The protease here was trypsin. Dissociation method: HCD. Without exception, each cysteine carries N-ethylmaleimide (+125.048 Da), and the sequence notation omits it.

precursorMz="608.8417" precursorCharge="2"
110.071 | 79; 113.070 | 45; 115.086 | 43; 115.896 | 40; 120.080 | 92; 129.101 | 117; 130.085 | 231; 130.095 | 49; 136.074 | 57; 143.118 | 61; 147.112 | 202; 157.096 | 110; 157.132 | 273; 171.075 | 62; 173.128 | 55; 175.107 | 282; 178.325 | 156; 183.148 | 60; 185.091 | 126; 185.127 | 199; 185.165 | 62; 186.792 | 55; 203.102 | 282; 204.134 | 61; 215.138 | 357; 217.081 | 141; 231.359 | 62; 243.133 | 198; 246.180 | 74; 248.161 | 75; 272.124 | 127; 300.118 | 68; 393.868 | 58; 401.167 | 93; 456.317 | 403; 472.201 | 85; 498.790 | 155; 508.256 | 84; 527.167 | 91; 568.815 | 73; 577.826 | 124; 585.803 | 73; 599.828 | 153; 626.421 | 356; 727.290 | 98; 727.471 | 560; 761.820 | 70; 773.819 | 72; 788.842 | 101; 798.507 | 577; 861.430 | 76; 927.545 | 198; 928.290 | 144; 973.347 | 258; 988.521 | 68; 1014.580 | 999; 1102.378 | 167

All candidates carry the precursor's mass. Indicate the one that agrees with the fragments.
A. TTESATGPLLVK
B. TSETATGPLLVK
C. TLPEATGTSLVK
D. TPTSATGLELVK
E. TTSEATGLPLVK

Answer: E, TTSEATGLPLVK.

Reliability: confident
Assigned peaks: 129.101 y1-H2O, 130.085 y1-NH3, 147.112 y1, 175.107 a2, 185.091 b2-H2O, 203.102 b2, 217.081 int SE, 246.180 y2, 272.124 b3-H2O, 401.167 b4-H2O, 456.317 y4, 472.201 b5-H2O, 498.790 y10-H2O++, 599.828 precursor-H2O++, 626.421 y6, 727.471 y7, 798.507 y8, 927.545 y9, 1014.580 y10